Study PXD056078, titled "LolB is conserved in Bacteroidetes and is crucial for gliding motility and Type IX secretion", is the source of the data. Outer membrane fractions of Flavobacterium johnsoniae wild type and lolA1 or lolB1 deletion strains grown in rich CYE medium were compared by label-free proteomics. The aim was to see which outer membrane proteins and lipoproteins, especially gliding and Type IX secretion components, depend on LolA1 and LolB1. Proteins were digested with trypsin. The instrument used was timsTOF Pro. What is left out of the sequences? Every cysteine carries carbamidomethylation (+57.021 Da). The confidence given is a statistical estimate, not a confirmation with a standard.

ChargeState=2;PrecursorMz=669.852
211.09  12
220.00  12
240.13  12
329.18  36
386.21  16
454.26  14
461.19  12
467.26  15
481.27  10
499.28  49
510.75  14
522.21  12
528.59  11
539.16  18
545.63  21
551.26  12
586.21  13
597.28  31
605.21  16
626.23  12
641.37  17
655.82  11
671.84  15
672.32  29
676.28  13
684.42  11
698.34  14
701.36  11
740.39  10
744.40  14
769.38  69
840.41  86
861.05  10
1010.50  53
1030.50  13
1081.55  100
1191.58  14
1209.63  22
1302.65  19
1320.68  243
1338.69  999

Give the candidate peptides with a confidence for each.
EKAGLAATAESYK
Probability correct: 99%

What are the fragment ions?
1081.55 y(11)+
840.41 y(8)+
769.38 y(7)+
1010.50 y(10)+
499.28 b(5)+
329.18 b(3)+
597.28 y(5)+
1209.63 y(12)+
641.37 b(7)+
698.34 y(6)+
240.13 b(2)-H2O+
481.27 b(5)-H2O+

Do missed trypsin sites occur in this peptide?
Missed sites: 1, after K2.

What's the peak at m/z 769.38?
The ion observed at m/z 769.38 is y(7)+. It represents the last 7 residues (ATAESYK), charge 1+.

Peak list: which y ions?
y5, y6, y7, y8, y10, y11 and y12.